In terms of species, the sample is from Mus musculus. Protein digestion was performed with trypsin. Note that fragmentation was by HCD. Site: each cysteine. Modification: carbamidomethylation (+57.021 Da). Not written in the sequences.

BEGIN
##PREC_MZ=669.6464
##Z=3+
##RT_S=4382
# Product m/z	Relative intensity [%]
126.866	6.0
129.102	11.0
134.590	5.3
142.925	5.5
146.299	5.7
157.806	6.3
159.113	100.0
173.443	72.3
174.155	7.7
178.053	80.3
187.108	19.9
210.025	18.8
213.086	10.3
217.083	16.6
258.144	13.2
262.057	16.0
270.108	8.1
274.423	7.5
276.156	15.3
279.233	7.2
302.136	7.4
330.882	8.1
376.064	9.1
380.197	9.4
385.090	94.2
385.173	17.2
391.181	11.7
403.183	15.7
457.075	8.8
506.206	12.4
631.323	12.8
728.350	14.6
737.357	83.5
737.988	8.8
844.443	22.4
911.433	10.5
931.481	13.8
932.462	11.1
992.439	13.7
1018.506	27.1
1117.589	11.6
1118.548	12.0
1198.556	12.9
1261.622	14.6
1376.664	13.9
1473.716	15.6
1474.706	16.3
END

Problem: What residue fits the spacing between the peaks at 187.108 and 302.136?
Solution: The residue mass of aspartate (D) is 115.027, which matches the gap of 115.028.

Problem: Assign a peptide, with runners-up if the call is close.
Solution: SVDTMPDGSVSSPLKDDEK
Confidence: confident
Lower-ranked matches: nothing close

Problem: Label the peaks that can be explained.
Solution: {"y1-H2O": 129.102, "a2": 159.113, "b2": 187.108, "int PD": 213.086, "int DT": 217.083, "y2-H2O": 258.144, "int PDG": 270.108, "y2": 276.156, "b3": 302.136, "b4-H2O": 385.173, "y3": 391.181, "b4": 403.183, "y4": 506.206, "y12++": 631.323, "y14-H2O++": 728.350, "y14++": 737.357, "y7": 844.443, "y8": 931.481, "y9": 1018.506, "y10": 1117.589, "y12": 1261.622, "y13": 1376.664, "y14": 1473.716}